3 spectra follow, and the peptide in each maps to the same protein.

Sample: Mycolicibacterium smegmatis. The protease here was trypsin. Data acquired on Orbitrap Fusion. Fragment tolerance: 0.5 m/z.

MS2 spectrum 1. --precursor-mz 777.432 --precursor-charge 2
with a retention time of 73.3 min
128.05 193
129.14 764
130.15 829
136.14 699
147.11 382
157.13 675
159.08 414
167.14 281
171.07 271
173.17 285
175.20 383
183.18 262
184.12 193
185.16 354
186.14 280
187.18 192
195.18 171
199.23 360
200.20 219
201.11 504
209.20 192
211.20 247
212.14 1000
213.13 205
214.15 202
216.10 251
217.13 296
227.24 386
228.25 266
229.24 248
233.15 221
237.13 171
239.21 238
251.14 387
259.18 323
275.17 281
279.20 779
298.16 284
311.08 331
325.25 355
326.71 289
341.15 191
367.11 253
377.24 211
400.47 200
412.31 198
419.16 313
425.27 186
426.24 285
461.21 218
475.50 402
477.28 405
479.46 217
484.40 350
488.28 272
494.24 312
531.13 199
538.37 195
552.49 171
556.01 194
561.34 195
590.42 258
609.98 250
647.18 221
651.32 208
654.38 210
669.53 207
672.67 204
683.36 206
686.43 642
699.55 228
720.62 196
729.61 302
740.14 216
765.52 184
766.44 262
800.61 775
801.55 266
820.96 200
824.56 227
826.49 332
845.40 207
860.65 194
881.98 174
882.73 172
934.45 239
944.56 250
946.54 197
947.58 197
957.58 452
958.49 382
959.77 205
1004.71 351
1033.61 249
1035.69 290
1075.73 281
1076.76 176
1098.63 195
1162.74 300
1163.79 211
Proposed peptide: YDLSAGFPLITTKK
Estimated confidence: 99%
Annotated peaks: 129.14 -> y1-H2O, 147.11 -> y1, 251.14 -> a2, 275.17 -> y2, 279.20 -> b2, 461.21 -> b4-H2O, 477.28 -> y4, 538.37 -> y10++, 590.42 -> y5, 800.61 -> y7, 801.55 -> y7 13C, 946.54 -> b9-H2O, 1004.71 -> y9, 1075.73 -> y10, 1076.76 -> y10 13C, 1162.74 -> y11, 1163.79 -> y11 13C

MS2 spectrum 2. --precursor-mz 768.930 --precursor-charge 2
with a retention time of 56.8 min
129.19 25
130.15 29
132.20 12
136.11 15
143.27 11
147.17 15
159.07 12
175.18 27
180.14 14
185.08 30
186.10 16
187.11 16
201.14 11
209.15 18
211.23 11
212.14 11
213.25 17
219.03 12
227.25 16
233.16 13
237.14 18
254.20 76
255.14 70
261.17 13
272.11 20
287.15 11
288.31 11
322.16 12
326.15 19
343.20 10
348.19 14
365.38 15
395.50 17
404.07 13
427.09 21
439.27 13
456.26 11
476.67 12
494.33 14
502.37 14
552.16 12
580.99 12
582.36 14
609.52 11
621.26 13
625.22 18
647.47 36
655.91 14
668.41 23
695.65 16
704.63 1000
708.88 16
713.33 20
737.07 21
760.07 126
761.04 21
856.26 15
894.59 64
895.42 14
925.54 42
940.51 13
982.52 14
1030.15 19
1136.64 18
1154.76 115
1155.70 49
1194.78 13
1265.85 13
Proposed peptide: EPRPYPELVLAPR
Estimated confidence: 99%
Annotated peaks: 175.18 -> y1, 254.20 -> y2-H2O, 668.41 -> y6, 704.63 -> y12++, 760.07 -> precursor-H2O++, 894.59 -> y8, 895.42 -> y8 13C, 1154.76 -> y10, 1155.70 -> y10 13C

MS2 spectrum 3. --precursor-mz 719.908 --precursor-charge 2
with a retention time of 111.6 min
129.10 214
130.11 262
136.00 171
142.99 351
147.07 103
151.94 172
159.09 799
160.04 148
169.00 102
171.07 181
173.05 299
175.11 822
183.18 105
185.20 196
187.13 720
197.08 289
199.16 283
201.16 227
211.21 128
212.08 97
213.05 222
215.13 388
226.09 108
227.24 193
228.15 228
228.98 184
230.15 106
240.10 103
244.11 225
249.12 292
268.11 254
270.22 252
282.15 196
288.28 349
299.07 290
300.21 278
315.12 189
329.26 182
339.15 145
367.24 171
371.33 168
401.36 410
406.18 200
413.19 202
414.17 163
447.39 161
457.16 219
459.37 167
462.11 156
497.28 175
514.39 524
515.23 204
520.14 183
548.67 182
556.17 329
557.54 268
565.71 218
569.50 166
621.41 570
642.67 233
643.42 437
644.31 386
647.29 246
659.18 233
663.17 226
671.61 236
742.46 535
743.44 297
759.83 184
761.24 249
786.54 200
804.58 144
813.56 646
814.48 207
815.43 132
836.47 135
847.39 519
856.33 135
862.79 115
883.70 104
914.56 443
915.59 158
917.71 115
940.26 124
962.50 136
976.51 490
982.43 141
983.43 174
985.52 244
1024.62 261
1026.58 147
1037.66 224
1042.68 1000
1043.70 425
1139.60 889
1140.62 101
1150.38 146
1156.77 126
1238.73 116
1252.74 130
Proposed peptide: SVIYELLWFLR
Estimated confidence: 99%
Annotated peaks: 136.00 -> imm Y, 169.00 -> b2-H2O, 175.11 -> y1, 187.13 -> b2, 270.22 -> y2-H2O, 282.15 -> b3-H2O, 288.28 -> y2, 300.21 -> b3, 621.41 -> y4, 847.39 -> y6, 976.51 -> y7, 1139.60 -> y8, 1140.62 -> y8 13C, 1252.74 -> y9

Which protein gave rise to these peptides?
Thymidylate synthase (thyA, A0QVR9).

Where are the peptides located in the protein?
YDLSAGFPLITTKK (39-52), SVIYELLWFLR (57-67), EPRPYPELVLAPR (226-238).

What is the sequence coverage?
Covered residues: 38/266 (14%).